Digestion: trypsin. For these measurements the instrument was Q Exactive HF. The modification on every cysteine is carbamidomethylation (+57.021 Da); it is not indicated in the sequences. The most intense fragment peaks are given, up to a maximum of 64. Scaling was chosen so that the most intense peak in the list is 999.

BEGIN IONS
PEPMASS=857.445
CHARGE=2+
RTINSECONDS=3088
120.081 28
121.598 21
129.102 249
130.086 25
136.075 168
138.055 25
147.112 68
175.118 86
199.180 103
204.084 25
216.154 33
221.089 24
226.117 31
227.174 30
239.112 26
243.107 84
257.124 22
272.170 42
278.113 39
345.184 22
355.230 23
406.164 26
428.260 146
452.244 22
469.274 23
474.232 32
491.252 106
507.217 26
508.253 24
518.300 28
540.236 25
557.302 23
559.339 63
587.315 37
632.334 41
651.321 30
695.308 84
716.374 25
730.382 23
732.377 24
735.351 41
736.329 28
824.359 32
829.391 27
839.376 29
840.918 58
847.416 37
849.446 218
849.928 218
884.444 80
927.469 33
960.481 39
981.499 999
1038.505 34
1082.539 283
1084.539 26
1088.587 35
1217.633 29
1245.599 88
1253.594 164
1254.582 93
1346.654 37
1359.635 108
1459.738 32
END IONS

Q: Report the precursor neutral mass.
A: 1712.875 Da, from (m/z − 1.00728) × 2.

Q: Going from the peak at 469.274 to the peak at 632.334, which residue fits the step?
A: Gap: 163.060 | Match: tyrosine (Y) | Residue mass: 163.063

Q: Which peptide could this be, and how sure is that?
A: LLQNYTPPTEEPGVR [0.99]

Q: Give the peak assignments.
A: 136.075 (Imm-Y) | 175.118 (y1) | 199.180 (a2) | 227.174 (b2) | 243.107 (internal-QN) | 278.113 (internal-NY) | 355.230 (b3) | 428.260 (y4) | 452.244 (b4-NH3) | 469.274 (b4) | 491.252 (y9(2+)) | 507.217 (internal-QNYT) | 557.302 (y5) | 632.334 (b5) | 735.351 (y13-H2O(2+)) | 884.444 (y8) | 981.499 (y9) | 1082.539 (y10) | 1245.599 (y11) | 1359.635 (y12)

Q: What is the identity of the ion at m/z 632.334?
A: The peak at m/z 632.334 is the ion b5, which here means the first 5 residues (LLQNY), charge 1+.

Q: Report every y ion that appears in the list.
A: y1, y4, y5, y8, y9, y10, y11 and y12.

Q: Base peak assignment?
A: The ion observed at m/z 981.499 is y9. It represents the last 9 residues (PPTEEPGVR), charge 1+.

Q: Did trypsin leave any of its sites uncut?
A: None present.